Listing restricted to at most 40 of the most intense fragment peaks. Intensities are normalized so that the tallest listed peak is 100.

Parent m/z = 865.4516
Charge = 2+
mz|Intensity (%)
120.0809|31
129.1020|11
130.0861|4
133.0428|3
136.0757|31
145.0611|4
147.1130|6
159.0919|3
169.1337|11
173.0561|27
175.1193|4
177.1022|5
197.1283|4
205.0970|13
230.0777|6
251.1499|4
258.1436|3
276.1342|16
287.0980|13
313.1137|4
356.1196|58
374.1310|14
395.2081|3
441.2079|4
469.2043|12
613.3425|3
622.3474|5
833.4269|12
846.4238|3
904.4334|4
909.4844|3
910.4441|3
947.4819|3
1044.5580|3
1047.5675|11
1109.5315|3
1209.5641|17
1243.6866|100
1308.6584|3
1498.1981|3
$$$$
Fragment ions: 129.1020 y1-H2O+ | 130.0861 y1-NH3+ | 145.0611 a1+ | 147.1130 y1+ | 169.1337 int. PV-CO | 173.0561 b1+ | 197.1283 int. PV | 230.0777 b2+ | 258.1436 int. GSI | 287.0980 b3+ | 356.1196 b4-H2O+ | 374.1310 b4+ | 469.2043 b5-H2O+ | 613.3425 y12-H2O++ | 622.3474 y12++ | 833.4269 y8+ | 1047.5675 y10+ | 1243.6866 y12+
Potential peptides:
- (carb)-EGGSIPVTLSLQEATGK - 0.90
Formula: C73H124N20O28; Calculated mass: 1728.8894 Da; Mass error: -0.4 ppm; Intensity explained: 65%; Bond coverage: 8 of 16; Species: Nematostella vectensis; Precursor neutral mass: 1728.889 Da; Order not shown by the fragments: P6-V7, T8-L9, S10-G16

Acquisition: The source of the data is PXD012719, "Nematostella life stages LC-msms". The sample is from Nematostella vectensis. Proteins were proteolysed with trypsin. Spectrometer: Q Exactive. Charge deconvolution was applied to those fragments whose charge was readable.